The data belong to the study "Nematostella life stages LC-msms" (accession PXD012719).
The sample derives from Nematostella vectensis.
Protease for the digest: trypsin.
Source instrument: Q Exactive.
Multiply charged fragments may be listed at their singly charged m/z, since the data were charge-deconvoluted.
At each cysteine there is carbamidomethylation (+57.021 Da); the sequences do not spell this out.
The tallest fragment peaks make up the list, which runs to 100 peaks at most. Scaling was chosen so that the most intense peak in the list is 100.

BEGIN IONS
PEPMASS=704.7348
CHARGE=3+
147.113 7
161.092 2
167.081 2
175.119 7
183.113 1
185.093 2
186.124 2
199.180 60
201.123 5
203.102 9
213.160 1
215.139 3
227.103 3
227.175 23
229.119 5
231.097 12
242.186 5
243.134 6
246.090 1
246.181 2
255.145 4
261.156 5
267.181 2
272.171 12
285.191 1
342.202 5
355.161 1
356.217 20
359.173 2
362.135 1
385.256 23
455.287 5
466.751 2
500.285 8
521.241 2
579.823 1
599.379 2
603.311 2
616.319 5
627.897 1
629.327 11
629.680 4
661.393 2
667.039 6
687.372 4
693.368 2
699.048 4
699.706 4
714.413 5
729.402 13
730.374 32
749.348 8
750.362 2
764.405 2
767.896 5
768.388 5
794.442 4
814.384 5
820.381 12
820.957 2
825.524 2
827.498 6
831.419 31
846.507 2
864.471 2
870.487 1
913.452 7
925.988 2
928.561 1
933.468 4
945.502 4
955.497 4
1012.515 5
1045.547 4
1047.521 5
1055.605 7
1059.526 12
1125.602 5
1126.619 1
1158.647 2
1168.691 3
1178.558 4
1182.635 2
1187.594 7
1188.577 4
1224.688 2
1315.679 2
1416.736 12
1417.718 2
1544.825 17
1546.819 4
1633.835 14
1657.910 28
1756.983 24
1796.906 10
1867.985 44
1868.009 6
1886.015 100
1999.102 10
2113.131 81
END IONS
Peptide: LIEVLKTKQDLTTEDIPR, 99%
PTMs: none
Monoisotopic mass: 2111.1838 Da
Mass error: -0.6 ppm
Protein match: Vitellogenin (NEMVEDRAFT_v1g205229, A7S177)
Protein positions: 386-403
Organism: Nematostella vectensis
Measured neutral mass: 2111.183 Da
Order taken from the database: none
What each peak is: 1886.02 y16; 199.18 a2; 730.37 y6; 831.42 y7; 1657.91 y14; 1756.98 y15; 385.26 y3; 227.18 b2; 356.22 b3; 1544.83 y13; 1059.53 y9; 231.10 int. TE; 272.17 y2; 1416.74 y12; 629.33 y5; 1999.10 y17; 203.10 int. TT; 500.29 y4; 175.12 y1; 1187.59 y10; 1868.01 y16-H2O; 243.13 int. IE; 667.04 y17+++; 229.12 int. EV; 814.38 y7-NH3; 455.29 b4; 201.12 int. EV-CO; 342.20 int. IEV; 242.19 int. LK; 699.05 parent-NH3+++; 255.15 y2-NH3; 1168.69 b10; 215.14 int. LT; 864.47 b15++; 1315.68 y11; 764.41 y13-NH3++; 820.96 y14-NH3++; 185.09 int. TT-H2O; 870.49 y15-NH3++; 213.16 int. VL